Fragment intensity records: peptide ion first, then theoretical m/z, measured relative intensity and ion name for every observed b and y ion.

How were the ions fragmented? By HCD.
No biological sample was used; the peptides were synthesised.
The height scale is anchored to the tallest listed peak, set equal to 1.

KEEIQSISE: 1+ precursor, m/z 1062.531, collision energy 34
(148.060, 0.05) (y1)
(235.092, 0.43) (y2)
(258.145, 0.67) (b2)
(348.177, 0.07) (y3)
(387.187, 0.86) (b3)
(435.209, 0.06) (y4)
(500.271, 1.00) (b4)
(563.267, 0.16) (y5)
(628.330, 0.81) (b5)
(676.351, 0.05) (y6)
(715.362, 0.85) (b6)
(828.446, 0.85) (b7)
(915.478, 0.24) (b8)

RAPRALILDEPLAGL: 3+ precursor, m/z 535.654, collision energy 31
(132.102, 0.56) (y1)
(189.123, 0.52) (y2)
(260.160, 0.14) (y3)
(389.756, 0.02) (b7^2)
(446.298, 0.04) (b8^2)
(470.297, 0.04) (y5)
(503.811, 0.55) (b9^2)
(568.333, 1.00) (b10^2)
(616.859, 0.20) (b11^2)
(673.401, 0.94) (b12^2)
(708.920, 0.75) (b13^2)
(737.430, 0.45) (b14^2)

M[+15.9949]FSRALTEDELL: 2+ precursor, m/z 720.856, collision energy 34
(132.102, 0.28) (y1)
(245.186, 0.36) (y2)
(295.111, 0.08) (b2)
(361.686, 0.03) (b6^2)
(382.143, 0.04) (b3)
(412.210, 0.09) (b7^2)
(476.731, 0.05) (b8^2)
(534.245, 0.36) (b9^2)
(538.244, 0.08) (b4)
(598.766, 0.08) (b10^2)
(609.281, 0.11) (b5)
(722.365, 0.44) (b6)
(823.413, 0.23) (b7)
(952.456, 0.25) (b8)
(1067.483, 0.71) (b9)
(1196.525, 1.00) (b10)
(1309.609, 0.06) (b11)

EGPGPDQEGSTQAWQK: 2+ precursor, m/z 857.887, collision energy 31
(147.113, 0.09) (y1)
(187.071, 0.02) (b2)
(275.171, 0.16) (y2)
(284.124, 0.01) (b3)
(341.146, 0.10) (b4)
(461.251, 0.24) (y3)
(532.288, 0.20) (y4)
(553.225, 0.01) (b6)
(581.778, 0.01) (y10^2)
(660.346, 0.07) (y5)
(681.284, 0.05) (b7)
(687.818, 0.22) (y12^2)
(716.329, 0.06) (y13^2)
(761.394, 0.10) (y6)
(764.855, 1.00) (y14^2)
(793.366, 0.12) (y15^2)
(810.326, 0.03) (b8)
(848.426, 0.09) (y7)
(867.348, 0.01) (b9)
(905.448, 0.43) (y8)
(954.380, 0.02) (b10)
(1034.490, 0.24) (y9)
(1055.428, 0.01) (b11)
(1162.549, 0.12) (y10)
(1183.486, 0.01) (b12)
(1254.523, 0.05) (b13)
(1277.576, 0.05) (y11)
(1374.628, 0.10) (y12)
(1431.650, 0.07) (y13)
(1440.603, 0.01) (b14)